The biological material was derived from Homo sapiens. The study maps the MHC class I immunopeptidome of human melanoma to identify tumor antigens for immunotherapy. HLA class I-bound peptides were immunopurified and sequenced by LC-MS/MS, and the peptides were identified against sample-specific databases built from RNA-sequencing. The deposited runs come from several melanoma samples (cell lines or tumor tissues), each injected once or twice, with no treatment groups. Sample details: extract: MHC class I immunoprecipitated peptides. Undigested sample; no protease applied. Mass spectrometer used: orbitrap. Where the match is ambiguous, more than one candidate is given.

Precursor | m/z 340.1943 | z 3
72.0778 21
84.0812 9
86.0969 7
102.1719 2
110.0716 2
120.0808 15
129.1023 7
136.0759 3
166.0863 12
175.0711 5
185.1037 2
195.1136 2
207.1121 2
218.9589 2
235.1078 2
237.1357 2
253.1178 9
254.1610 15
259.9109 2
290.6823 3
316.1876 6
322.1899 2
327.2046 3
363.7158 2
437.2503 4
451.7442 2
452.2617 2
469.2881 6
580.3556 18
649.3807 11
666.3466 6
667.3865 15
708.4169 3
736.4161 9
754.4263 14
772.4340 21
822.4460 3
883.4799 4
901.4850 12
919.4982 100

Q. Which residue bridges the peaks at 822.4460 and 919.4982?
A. The match is proline (P): gap 97.0522, residue mass 97.0528.

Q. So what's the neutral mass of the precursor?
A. 1017.561 Da, which is the difference m/z − 1.00728 multiplied by 3.

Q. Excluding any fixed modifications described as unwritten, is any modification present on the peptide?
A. None.

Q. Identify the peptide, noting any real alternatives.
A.
#1 VPRPTKSSF (confidence 99%)

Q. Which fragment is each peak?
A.
- Imm-K-NH3, 84.0812
- Imm-F, 120.0808
- y1, 166.0863
- internal SS, 175.0711
- y2-H2O, 235.1078
- y2, 253.1178
- internal PR, 254.1610
- internal PTK, 327.2046
- y8-NH3(2+), 451.7442
- internal PRPT, 452.2617
- internal PRPTK, 580.3556
- y6, 666.3466
- internal PRPTKS, 667.3865
- y7, 822.4460
- y8-H2O, 901.4850
- y8, 919.4982

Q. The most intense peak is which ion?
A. m/z 919.4982 represents y8, namely the last 8 residues (PRPTKSSF), charge 1+.

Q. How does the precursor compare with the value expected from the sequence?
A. Taking 340.1942 as the calculated m/z, the error equals +0.3 ppm.

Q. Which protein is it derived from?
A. Deubiquitinase MYSM1 (MYSM1, Q5VVJ2), residues 548 to 556.